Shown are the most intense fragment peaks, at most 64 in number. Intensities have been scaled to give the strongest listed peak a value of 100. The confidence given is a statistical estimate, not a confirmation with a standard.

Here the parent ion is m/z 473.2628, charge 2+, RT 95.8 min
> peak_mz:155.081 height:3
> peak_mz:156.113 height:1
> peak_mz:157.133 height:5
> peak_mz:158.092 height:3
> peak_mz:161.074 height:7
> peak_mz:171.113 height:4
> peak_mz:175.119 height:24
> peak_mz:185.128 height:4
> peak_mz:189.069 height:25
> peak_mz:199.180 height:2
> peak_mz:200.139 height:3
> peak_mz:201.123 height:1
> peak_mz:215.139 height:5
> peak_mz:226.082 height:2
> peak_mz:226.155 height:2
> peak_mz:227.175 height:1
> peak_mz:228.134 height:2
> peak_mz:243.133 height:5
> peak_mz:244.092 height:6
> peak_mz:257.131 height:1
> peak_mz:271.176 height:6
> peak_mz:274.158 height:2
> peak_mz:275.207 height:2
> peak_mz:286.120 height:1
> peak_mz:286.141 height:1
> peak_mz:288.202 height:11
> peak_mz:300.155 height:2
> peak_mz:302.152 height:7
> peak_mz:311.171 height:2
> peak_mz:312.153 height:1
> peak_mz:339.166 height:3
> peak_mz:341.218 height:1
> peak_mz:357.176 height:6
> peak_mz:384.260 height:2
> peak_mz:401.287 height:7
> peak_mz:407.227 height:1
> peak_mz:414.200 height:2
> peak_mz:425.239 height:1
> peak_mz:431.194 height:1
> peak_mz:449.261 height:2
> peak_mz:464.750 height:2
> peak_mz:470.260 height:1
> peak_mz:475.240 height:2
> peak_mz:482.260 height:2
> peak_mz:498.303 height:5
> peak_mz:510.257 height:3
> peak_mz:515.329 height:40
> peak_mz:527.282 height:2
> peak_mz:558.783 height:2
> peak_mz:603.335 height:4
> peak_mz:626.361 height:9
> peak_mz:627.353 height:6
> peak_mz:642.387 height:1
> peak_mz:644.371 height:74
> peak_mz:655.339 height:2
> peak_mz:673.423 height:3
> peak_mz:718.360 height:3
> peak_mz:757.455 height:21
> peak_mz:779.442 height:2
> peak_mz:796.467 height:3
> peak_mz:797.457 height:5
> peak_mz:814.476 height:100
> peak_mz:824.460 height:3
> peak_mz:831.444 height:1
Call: MGIENLLR
Reliability: 0.99
Not ruled out: n/a
Modified residues: none; Molecular formula: C40H72N12O12S; Monoisotopic mass: 944.5113 Da; Precursor mass error: -0.3 ppm; Bond coverage: 7 of 7; Protein match: NifU domain protein (SPO0382, Q5LXH0); Taxon: Ruegeria pomeroyi; Neutral mass: 944.511 Da
Fragment ions:
> peak_mz:155.081 height:3 annotation:unassigned
> peak_mz:156.113 height:1 annotation:unassigned
> peak_mz:157.133 height:5 annotation:unassigned
> peak_mz:158.092 height:3 annotation:y1-NH3
> peak_mz:161.074 height:7 annotation:a2
> peak_mz:171.113 height:4 annotation:GI internal
> peak_mz:175.119 height:24 annotation:y1
> peak_mz:185.128 height:4 annotation:unassigned
> peak_mz:189.069 height:25 annotation:b2
> peak_mz:199.180 height:2 annotation:LL-CO internal
> peak_mz:200.139 height:3 annotation:NL-CO internal
> peak_mz:201.123 height:1 annotation:unassigned
> peak_mz:215.139 height:5 annotation:IE-CO internal
> peak_mz:226.082 height:2 annotation:EN-H2O internal
> peak_mz:226.155 height:2 annotation:unassigned
> peak_mz:227.175 height:1 annotation:LL internal
> peak_mz:228.134 height:2 annotation:NL internal
> peak_mz:243.133 height:5 annotation:IE internal
> peak_mz:244.092 height:6 annotation:EN internal
> peak_mz:257.131 height:1 annotation:unassigned
> peak_mz:271.176 height:6 annotation:y2-NH3
> peak_mz:274.158 height:2 annotation:a3
> peak_mz:275.207 height:2 annotation:unassigned
> peak_mz:286.120 height:1 annotation:unassigned
> peak_mz:286.141 height:1 annotation:unassigned
> peak_mz:288.202 height:11 annotation:y2
> peak_mz:300.155 height:2 annotation:GIE internal
> peak_mz:302.152 height:7 annotation:b3
> peak_mz:311.171 height:2 annotation:unassigned
> peak_mz:312.153 height:1 annotation:unassigned
> peak_mz:339.166 height:3 annotation:IEN-H2O internal
> peak_mz:341.218 height:1 annotation:NLL internal
> peak_mz:357.176 height:6 annotation:IEN internal
> peak_mz:384.260 height:2 annotation:y3-NH3
> peak_mz:401.287 height:7 annotation:y3
> peak_mz:407.227 height:1 annotation:unassigned
> peak_mz:414.200 height:2 annotation:GIEN internal
> peak_mz:425.239 height:1 annotation:unassigned
> peak_mz:431.194 height:1 annotation:b4
> peak_mz:449.261 height:2 annotation:unassigned
> peak_mz:464.750 height:2 annotation:prec-NH3++
> peak_mz:470.260 height:1 annotation:IENL internal
> peak_mz:475.240 height:2 annotation:unassigned
> peak_mz:482.260 height:2 annotation:unassigned
> peak_mz:498.303 height:5 annotation:y4-NH3
> peak_mz:510.257 height:3 annotation:unassigned
> peak_mz:515.329 height:40 annotation:y4
> peak_mz:527.282 height:2 annotation:unassigned
> peak_mz:558.783 height:2 annotation:unassigned
> peak_mz:603.335 height:4 annotation:unassigned
> peak_mz:626.361 height:9 annotation:y5-H2O
> peak_mz:627.353 height:6 annotation:unassigned
> peak_mz:642.387 height:1 annotation:unassigned
> peak_mz:644.371 height:74 annotation:y5
> peak_mz:655.339 height:2 annotation:unassigned
> peak_mz:673.423 height:3 annotation:unassigned
> peak_mz:718.360 height:3 annotation:unassigned
> peak_mz:757.455 height:21 annotation:y6
> peak_mz:779.442 height:2 annotation:unassigned
> peak_mz:796.467 height:3 annotation:y7-H2O
> peak_mz:797.457 height:5 annotation:y7-NH3
> peak_mz:814.476 height:100 annotation:y7
> peak_mz:824.460 height:3 annotation:unassigned
> peak_mz:831.444 height:1 annotation:unassigned

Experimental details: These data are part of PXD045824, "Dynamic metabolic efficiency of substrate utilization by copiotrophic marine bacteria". The study covers Alteromonas macleodii and Ruegeria pomeroyi DSS-3. The sample: strain: DSS-3; material: cells; medium: glucose + acetate. Proteolytic enzyme: trypsin. Instrument = Orbitrap Fusion.